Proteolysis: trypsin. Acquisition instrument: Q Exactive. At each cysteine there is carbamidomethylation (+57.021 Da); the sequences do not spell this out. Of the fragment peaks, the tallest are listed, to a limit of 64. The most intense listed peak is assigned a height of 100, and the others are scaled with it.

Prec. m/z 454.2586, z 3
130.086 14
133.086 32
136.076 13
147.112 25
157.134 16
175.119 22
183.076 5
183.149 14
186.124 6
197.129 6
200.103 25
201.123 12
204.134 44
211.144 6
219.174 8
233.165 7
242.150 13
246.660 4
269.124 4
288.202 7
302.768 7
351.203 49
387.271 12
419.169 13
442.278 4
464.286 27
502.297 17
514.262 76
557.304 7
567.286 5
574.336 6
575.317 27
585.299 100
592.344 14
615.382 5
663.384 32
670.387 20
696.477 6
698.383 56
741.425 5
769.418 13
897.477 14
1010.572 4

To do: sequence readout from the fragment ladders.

A precursor at m/z 454.2586 with charge 3+ means a neutral mass of 1359.754 Da.

Here is the y series, read from the C-terminus and starting from water plus a proton (19.018):
y1 147.112: +128.094 = K
y2 204.134: +57.022 = G
y3 351.203: +147.069 = F
y4 464.286: +113.083 = L/I
y5 592.344: +128.058 = Q
y6 663.384: +71.040 = A
From the last y ion to the intact peptide (MH+): 697.38 = a stretch of undetermined residues

b ladder, read from the N-terminal end, beginning with a proton (1.007):
b ion 514.262: +513.255 = a stretch of undetermined residues
b ion 585.299: +71.037 = A
b ion 698.383: +113.084 = L/I
b ion 769.418: +71.035 = A
b ion 897.477: +128.059 = Q

That gives {513.255}ALAQLFGK; these steps do not settle the rest. L stands for leucine or isoleucine, which have the same mass.

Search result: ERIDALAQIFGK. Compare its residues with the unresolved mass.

513.255 = ERID (calculated 513.255)
The peptide's calculated mass is 1359.751 Da.

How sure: 99%
Fragment matches: 585.299 b5+; 514.262 b4+; 698.383 b6+; 351.203 y3+; 204.134 y2+; 663.384 y6+; 575.317 y5-NH3+; 464.286 y4+; 147.112 y1+; 200.103 internal-AQ; 670.387 a6+; 130.086 y1-NH3+; 592.344 y5+; 897.477 b8+; 769.418 b7+; 242.150 internal-QI; 557.304 a5+; 186.124 y2-H2O+; 567.286 b5-H2O+; 741.425 a7+; 269.124 b2-NH3+